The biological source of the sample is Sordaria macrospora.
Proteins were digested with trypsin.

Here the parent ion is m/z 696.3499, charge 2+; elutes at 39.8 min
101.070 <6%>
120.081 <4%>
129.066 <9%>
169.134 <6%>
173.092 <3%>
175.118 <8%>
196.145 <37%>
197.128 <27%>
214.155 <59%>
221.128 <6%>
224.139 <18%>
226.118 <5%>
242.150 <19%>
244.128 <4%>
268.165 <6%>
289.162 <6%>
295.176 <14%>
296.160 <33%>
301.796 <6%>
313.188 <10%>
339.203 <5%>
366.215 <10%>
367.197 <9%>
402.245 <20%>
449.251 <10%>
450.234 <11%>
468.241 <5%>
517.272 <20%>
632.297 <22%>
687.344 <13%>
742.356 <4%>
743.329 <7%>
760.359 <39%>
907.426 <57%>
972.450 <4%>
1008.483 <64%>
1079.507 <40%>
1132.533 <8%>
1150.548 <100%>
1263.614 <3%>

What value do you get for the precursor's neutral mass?
1390.685 Da, the result of (m/z minus 1.00728) times 2.

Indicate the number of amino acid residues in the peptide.
Its length is 12 residues.

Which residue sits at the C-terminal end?
Arginine, i.e. R.

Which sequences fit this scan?
1) QIAATFQDDINR	very high

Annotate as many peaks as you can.
101.070,a1
120.081,imm(F)
173.092,internal AT
175.118,y1
214.155,a2
224.139,b2-H2O
226.118,internal AAT-H2O
242.150,b2
244.128,internal AAT
289.162,y2
295.176,b3-H2O
296.160,b3-NH3
313.188,b3
366.215,b4-H2O
367.197,b4-NH3
402.245,y3
468.241,b5-NH3
517.272,y4
632.297,y5
687.344,precursor-H2O++
742.356,y6-H2O
743.329,y6-NH3
760.359,y6
907.426,y7
972.450,b9-H2O
1008.483,y8
1079.507,y9
1132.533,y10-H2O
1150.548,y10

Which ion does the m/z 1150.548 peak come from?
The signal at m/z 1150.548 is annotated y10: the last 10 residues (AATFQDDINR), charge 1+.

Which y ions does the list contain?
y1, y2, y3, y4, y5, y6, y7, y8, y9 and y10.

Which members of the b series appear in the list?
b2 and b3.

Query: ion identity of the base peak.
You are looking at y10 at m/z 1150.548, which corresponds to the last 10 residues (AATFQDDINR), charge 1+.